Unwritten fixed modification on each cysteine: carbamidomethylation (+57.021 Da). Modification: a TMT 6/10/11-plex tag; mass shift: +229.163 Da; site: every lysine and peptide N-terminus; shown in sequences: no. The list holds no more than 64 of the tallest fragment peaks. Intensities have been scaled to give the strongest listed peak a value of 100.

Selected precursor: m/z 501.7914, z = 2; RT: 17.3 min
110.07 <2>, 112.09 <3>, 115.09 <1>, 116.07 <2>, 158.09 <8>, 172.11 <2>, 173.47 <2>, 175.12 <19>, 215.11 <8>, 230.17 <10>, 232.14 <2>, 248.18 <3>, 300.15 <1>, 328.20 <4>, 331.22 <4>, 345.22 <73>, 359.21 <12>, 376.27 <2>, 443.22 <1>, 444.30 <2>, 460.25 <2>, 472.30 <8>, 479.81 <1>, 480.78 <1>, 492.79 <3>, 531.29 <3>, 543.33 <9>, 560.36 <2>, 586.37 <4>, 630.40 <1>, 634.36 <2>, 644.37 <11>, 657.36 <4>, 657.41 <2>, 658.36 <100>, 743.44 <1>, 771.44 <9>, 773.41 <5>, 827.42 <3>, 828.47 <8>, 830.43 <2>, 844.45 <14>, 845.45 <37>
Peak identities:
| m/z | ion |
|---|---|
| 175.12 | y1 |
| 232.14 | y2 |
| 345.22 | y3 |
| 460.25 | y4 |
| 531.29 | y5 |
| 644.37 | y6 |
| 359.21 | b1 |
| 472.30 | b2 |
| 543.33 | b3 |
| 658.36 | b4 |
| 771.44 | b5 |
| 828.47 | b6 |
| 158.09 | y1-17 |
| 215.11 | y2-17 |
| 328.20 | y3-17 |
| 443.22 | y4-17 |
| 331.22 | a1 |
| 444.30 | a2 |
| 492.79 | precursor-18(2+) |
| 300.15 | LAD internal |
| 112.09 | imm(R-17) |
| 230.17 | whole tag |
Candidate sequences:
#1 ELADLGR, 0.99
Molecular formula: C40[13C]4H76N11[15N]O14
Explained intensity: 76%
Cleavages seen: 6 of 6
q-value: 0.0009
Protein: Ubiquitin-conjugating enzyme E2-16 kDa (CTHT_0016670, G0S2B7)
Organism: Chaetomium thermophilum
Residues the ladder does not order: none

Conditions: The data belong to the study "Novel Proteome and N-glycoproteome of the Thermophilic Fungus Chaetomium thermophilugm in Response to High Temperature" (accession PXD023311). This sample is of Thermochaetoides thermophila origin. Experimental condition: strain: CGMCC 3.17990; material: mycelium; medium: CCM medium; time: 3 days growth; temperature: 30, 50 and 55 °C mixed in one TMT set; fraction: 10. The protein sample was treated with trypsin for digestion. Setup: Q Exactive Plus, HCD.